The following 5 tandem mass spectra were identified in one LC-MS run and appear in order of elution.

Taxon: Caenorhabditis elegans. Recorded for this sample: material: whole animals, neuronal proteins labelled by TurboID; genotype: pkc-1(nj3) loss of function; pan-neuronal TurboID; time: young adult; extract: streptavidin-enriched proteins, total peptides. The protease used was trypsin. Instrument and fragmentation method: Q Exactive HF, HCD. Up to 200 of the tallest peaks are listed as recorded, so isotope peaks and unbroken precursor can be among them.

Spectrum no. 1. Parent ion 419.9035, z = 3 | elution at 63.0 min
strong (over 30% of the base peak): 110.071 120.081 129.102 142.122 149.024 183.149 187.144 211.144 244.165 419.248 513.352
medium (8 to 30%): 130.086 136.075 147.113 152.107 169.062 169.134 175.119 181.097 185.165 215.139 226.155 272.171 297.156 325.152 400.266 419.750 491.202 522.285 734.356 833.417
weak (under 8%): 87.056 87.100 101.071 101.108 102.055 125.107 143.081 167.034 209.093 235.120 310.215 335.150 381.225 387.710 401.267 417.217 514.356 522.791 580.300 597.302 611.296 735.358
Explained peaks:
| m/z | ion |
|---|---|
| 101.108 | K immonium |
| 110.071 | H immonium |
| 129.102 | y1-H2O |
| 130.086 | y1-NH3 |
| 147.113 | y1 |
| 187.144 | a2 |
| 215.139 | b2 |
| 226.155 | y2-H2O |
| 244.165 | y2 |
| 310.215 | internal PLV |
| 381.225 | y3 |
| 417.217 | y7^2 |
| 491.202 | internal HTDH |
| 522.285 | y9^2 |
| 522.791 | y9^2 M+1 |
| 597.302 | y5 |
| 734.356 | y6 |
| 735.358 | y6 M+1 |
Candidate sequences:
* LTPLVHTDHPK (firm)
PTMs: none; Chemical formula: C57H92N16O16; Calculated mass: 1256.6877 Da; Explained intensity: 40%

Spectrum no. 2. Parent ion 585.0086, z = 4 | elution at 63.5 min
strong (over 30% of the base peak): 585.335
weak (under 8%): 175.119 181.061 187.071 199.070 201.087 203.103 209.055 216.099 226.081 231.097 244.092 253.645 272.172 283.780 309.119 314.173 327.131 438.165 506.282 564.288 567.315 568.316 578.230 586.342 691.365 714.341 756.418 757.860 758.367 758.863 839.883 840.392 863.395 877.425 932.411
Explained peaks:
| m/z | ion |
|---|---|
| 175.119 | y1 |
| 187.071 | internal EG |
| 201.087 | internal EA |
| 203.103 | internal TE-CO |
| 216.099 | a2 |
| 226.081 | b2-H2O |
| 231.097 | internal TE |
| 244.092 | b2 |
| 253.645 | y4^2 |
| 272.172 | y2 |
| 327.131 | b3-H2O |
| 506.282 | y4 |
| 564.288 | y10^2 |
| 691.365 | y6 |
| 714.341 | y13^2 |
| 757.860 | y14^2 |
| 758.367 | y14^2 M+1 |
| 758.863 | y14^2 M+2 |
Candidate sequences:
* ENTEGEYSGNEHEAVNAPHPR (good)
PTMs: none; Chemical formula: C96H141N31O38; Calculated mass: 2336.0054 Da; Explained intensity: 22%

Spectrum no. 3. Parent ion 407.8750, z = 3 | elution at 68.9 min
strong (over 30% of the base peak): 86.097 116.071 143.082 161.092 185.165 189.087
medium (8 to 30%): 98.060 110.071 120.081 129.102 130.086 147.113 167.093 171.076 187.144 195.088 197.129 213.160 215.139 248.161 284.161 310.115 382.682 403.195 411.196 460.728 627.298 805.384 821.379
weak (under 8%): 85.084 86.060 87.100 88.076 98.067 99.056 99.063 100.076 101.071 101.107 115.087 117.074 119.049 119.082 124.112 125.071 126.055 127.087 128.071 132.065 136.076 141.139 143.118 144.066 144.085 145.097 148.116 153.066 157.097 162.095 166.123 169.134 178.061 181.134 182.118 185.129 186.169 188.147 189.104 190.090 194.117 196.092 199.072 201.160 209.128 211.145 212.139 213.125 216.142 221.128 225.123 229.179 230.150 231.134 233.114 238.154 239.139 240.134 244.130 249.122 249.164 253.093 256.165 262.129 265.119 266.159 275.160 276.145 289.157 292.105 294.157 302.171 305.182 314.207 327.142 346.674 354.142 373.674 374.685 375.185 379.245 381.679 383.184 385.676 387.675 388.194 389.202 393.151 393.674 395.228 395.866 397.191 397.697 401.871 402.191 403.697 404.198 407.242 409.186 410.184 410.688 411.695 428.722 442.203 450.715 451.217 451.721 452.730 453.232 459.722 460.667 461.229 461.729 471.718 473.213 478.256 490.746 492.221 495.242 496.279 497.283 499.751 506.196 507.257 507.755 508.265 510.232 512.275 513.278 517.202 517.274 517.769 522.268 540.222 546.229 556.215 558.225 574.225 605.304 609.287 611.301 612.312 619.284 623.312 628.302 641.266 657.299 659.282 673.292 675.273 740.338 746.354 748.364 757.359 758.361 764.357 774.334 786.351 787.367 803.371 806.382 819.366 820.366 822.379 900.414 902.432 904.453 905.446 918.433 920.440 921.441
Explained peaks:
| m/z | ion |
|---|---|
| 86.097 | L/I immonium |
| 87.100 | L/I immonium M+1 |
| 101.107 | K immonium |
| 129.102 | y1-H2O |
| 130.086 | y1-NH3 |
| 136.076 | Y immonium |
| 147.113 | y1 |
| 148.116 | y1 M+1 |
| 161.092 | a2 |
| 162.095 | a2 M+1 |
| 171.076 | b2-H2O |
| 189.087 | b2 |
| 190.090 | b2 M+1 |
| 284.161 | b3-H2O |
| 302.171 | b3 |
| 401.871 | precursor-H2O^3 |
| 403.195 | y7-H2O^2 |
| 403.697 | y7-H2O^2 M+1 |
| 404.198 | y7-H2O^2 M+2 |
| 460.728 | y8^2 |
| 461.229 | y8^2 M+1 |
| 461.729 | y8^2 M+2 |
| 517.274 | y9^2 |
| 805.384 | y7-H2O |
| 806.382 | y7-H2O M+1 |
| 902.432 | y8-H2O |
| 920.440 | y8 |
| 921.441 | y8 M+1 |
Candidate sequences:
* TSIPNGDYNLK (good)
PTMs: none; Chemical formula: C53H84N14O19; Calculated mass: 1220.6037 Da; Explained intensity: 32%

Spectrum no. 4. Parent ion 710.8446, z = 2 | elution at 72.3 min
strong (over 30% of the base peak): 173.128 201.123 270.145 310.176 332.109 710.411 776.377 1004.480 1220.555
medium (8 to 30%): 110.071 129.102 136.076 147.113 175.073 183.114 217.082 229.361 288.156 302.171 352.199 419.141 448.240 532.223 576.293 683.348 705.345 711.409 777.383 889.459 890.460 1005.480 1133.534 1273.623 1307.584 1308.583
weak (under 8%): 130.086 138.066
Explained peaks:
| m/z | ion |
|---|---|
| 129.102 | y1-H2O |
| 130.086 | y1-NH3 |
| 147.113 | y1 |
| 173.128 | a2 |
| 175.073 | internal SS |
| 183.114 | b2-H2O |
| 201.123 | b2 |
| 217.082 | internal SE |
| 270.145 | b3-H2O |
| 288.156 | b3 |
| 332.109 | internal SED |
| 419.141 | internal SSED |
| 448.240 | y4 |
| 532.223 | b5 |
| 576.293 | y5 |
| 705.345 | y6 |
| 776.377 | y7 |
| 777.383 | y7 M+1 |
| 889.459 | y8 |
| 890.460 | y8 M+1 |
| 1004.480 | y9 |
| 1005.480 | y9 M+1 |
| 1133.534 | y10 |
| 1220.555 | y11 |
| 1307.584 | y12 |
| 1308.583 | y12 M+1 |
Candidate sequences:
* LSSEDIAEQTAEK (firm)
PTMs: none; Chemical formula: C58H97N15O26; Calculated mass: 1419.6729 Da; Explained intensity: 70%

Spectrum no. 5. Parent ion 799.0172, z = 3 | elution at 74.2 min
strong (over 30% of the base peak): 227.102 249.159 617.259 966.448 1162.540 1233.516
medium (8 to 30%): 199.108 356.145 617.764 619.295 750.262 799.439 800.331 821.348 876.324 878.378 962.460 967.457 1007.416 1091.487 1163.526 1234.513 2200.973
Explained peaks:
| m/z | ion |
|---|---|
| 199.108 | internal PE-CO |
| 227.102 | internal PE |
| 249.159 | a2 |
| 356.145 | internal PEE |
| 617.259 | y11^2 |
| 617.764 | y11^2 M+1 |
| 619.295 | y5 |
| 821.348 | y7 |
| 878.378 | y8 |
| 962.460 | b10 |
| 1007.416 | y9 |
| 1091.487 | b11 |
| 1162.540 | b12 |
| 1233.516 | y11 |
| 1234.513 | y11 M+1 |
Candidate sequences:
* LYKDAGAGGEEAPEEGSDDKDEL (good)
PTMs: none; Chemical formula: C99H151N25O44; Calculated mass: 2394.0347 Da; Explained intensity: 75%